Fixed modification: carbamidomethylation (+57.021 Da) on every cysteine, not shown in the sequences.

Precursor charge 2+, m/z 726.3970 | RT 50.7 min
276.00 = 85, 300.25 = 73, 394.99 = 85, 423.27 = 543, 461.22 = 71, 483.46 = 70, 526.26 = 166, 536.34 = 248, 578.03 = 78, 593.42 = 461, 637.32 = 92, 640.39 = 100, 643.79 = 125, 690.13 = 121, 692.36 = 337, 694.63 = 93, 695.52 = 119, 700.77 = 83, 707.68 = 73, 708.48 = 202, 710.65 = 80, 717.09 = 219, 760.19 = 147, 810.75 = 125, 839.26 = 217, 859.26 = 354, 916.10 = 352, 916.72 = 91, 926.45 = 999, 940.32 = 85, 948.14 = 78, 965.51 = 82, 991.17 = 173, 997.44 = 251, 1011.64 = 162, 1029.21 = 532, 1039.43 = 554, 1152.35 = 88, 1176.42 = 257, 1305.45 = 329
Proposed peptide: ALDLLSM(ox)VGLFEK, probability 0.99
Modifications: oxidation on M7 | Calculated monoisotopic mass: 1450.7742 Da | Mass error: +3.6 ppm | Explained intensity: 72% | Observed mass: 1450.779 Da
What each peak is:
276.00,y2
423.27,y3
536.34,y4
593.42,y5
692.36,y6
839.26,y7
926.45,y8
1039.43,y9
1152.35,y10
300.25,b3
526.26,b5
760.19,b7
859.26,b8
916.10,b9
1029.21,b10
1176.42,b11
1305.45,b12
394.99,b4-18
717.09,parent-18(2+)

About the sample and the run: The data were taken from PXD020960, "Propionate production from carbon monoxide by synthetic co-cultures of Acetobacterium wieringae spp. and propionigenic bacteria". The study covers Acetobacterium wieringae and Anaerotignum neopropionicum DSM 3847. Sample conditions: strain: Acetobacterium wieringae strain JM + Anaerotignum neopropionicum DSM 3847; material: cell pellet; treatment: carbon monoxide with 20 mM acetate; medium: basal medium with 1 mM formate, 0.1 g/L yeast extract, 20 mM acetate, CO/N2/CO2 (50:30:20) headspace; time: day 15; extract: SDS lysate, in-gel trypsin digest; fraction: gel slice 3. The protein sample was treated with trypsin for digestion. MS/MS on LTQ Orbitrap, fragmentation by CID. Fragment m/z values are accurate only to about 0.5.